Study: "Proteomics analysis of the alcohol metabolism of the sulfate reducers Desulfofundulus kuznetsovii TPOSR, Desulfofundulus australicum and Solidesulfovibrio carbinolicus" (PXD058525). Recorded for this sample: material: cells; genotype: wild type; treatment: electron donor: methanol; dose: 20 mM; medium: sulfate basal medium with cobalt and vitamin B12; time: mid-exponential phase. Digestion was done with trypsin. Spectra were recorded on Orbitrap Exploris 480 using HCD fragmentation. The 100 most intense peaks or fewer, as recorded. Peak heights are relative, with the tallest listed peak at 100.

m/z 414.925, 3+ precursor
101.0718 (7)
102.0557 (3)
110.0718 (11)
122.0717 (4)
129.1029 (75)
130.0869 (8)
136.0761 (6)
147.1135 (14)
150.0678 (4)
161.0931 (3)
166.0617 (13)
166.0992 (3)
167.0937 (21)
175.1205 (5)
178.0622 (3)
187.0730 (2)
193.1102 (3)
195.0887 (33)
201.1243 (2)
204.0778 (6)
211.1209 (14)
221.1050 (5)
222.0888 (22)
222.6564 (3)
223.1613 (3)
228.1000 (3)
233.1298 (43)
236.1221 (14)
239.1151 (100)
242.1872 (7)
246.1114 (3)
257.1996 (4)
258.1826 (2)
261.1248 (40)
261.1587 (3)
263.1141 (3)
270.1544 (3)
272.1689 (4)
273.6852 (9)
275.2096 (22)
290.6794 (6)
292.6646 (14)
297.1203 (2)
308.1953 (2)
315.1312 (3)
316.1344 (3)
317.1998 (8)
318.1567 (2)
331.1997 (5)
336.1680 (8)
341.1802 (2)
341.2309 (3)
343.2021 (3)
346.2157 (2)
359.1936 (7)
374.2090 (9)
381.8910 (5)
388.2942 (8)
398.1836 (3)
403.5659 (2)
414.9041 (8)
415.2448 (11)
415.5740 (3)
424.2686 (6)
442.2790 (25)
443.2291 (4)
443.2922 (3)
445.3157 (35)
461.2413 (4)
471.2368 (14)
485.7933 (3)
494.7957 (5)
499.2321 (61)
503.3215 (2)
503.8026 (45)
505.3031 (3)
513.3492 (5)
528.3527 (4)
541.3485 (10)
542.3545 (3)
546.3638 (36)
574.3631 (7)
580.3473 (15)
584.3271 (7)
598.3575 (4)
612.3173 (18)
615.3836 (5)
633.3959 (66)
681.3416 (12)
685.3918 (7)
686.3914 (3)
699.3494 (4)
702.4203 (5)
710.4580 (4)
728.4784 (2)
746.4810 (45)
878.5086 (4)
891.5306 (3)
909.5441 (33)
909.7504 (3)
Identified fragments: y1 +K at 147.1135 | y2 +K at 275.2096 | y3 +L at 388.2942 | y4 +D at 503.3215 | y5 +A at 574.3631 | y6 +Q at 702.4203 | b3 +RLA at 341.2309 | b4 +T at 442.2790 | b5 +V at 541.3485 | y1-H2O at 129.1029 | y1-NH3 at 130.0869 | y2-H2O at 257.1996 | y2-NH3 at 258.1826 | y6-NH3 at 685.3918 | y6-NH3++ at 343.2021 | b4-H2O at 424.2686 | imm(Q) at 101.0718 | b5 M+1 at 542.3545 | y6-NH3 M+1 at 686.3914
What it could be:
1. RLATVQADLKK, probable, 90%
Modifications: none; Elemental formula: C54H99N17O16; Explained intensity: 18%; From protein: D-alanyl-D-alanine dipeptidase (C3Y92_17910, A0A4P6HQF1); Residues: 80-90; Precursor neutral mass: 1241.753 Da
Probably co-isolated: THPYISTGLKK (3+), giving b2 at 239.1151 | b3 at 336.1680 | y4 at 445.3157 | b4 at 499.2321 | y5 at 546.3638 | b5 at 612.3173 | y6 at 633.3959 | b6 at 699.3494 | y7 at 746.4810 | y8 at 909.5441